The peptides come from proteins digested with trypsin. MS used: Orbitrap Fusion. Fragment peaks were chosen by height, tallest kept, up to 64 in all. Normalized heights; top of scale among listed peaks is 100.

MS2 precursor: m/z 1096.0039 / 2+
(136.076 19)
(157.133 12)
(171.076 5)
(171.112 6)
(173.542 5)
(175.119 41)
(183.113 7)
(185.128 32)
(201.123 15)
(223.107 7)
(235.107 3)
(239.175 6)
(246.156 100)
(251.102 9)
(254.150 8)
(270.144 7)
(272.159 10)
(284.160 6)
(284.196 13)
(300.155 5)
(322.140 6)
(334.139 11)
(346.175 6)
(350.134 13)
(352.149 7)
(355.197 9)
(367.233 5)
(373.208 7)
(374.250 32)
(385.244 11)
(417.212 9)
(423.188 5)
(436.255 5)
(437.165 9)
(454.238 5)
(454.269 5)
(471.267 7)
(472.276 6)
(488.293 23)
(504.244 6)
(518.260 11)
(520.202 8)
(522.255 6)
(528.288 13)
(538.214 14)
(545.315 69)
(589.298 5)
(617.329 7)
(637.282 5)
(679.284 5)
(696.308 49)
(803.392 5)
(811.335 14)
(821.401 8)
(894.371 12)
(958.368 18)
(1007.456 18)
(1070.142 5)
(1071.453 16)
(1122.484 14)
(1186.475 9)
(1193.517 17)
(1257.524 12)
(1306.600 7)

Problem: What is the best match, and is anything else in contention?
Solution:
  LAVTSYADIADLM[Oxidation]DC[Trioxidation]GNKAR [90%]

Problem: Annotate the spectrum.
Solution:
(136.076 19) imm. Y
(157.133 12) a2
(171.076 5) ?
(171.112 6) internal AV
(173.542 5) ?
(175.119 41) y1
(183.113 7) internal VT-H2O
(185.128 32) b2
(201.123 15) internal VT
(223.107 7) internal SY-CO
(235.107 3) internal YA
(239.175 6) ?
(246.156 100) y2
(251.102 9) internal SY
(254.150 8) internal AVT-H2O
(270.144 7) ?
(272.159 10) internal AVT
(284.160 6) ?
(284.196 13) b3
(300.155 5) internal ADI
(322.140 6) internal SYA
(334.139 11) internal TSY-H2O
(346.175 6) ?
(350.134 13) internal YAD
(352.149 7) internal TSY
(355.197 9) ?
(367.233 5) b4-H2O
(373.208 7) ?
(374.250 32) y3
(385.244 11) b4
(417.212 9) ?
(423.188 5) internal TSYA
(436.255 5) ?
(437.165 9) internal SYAD
(454.238 5) ?
(454.269 5) b5-H2O
(471.267 7) y4-NH3
(472.276 6) b5
(488.293 23) y4
(504.244 6) ?
(518.260 11) ?
(520.202 8) ?
(522.255 6) ?
(528.288 13) y5-NH3
(538.214 14) ?
(545.315 69) y5
(589.298 5) ?
(617.329 7) b6-H2O
(637.282 5) ?
(679.284 5) y6-NH3
(696.308 49) y6
(803.392 5) b8-H2O
(811.335 14) y7
(821.401 8) b8
(894.371 12) y8-CH4SO
(958.368 18) y8
(1007.456 18) y9-CH4SO
(1070.142 5) ?
(1071.453 16) y9
(1122.484 14) y10-CH4SO
(1186.475 9) y10
(1193.517 17) y11-CH4SO
(1257.524 12) y11
(1306.600 7) y12-CH4SO

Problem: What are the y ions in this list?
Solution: y1, y2, y3, y4, y5, y6, y7, y8, y9, y10 and y11.

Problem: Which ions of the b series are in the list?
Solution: b2, b3, b4, b5 and b8.

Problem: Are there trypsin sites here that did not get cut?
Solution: Yes, 1; the enzyme did not cut after K18.

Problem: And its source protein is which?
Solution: Kinesin-like protein KIF1C (KIF1C, O43896), residues 184 to 203.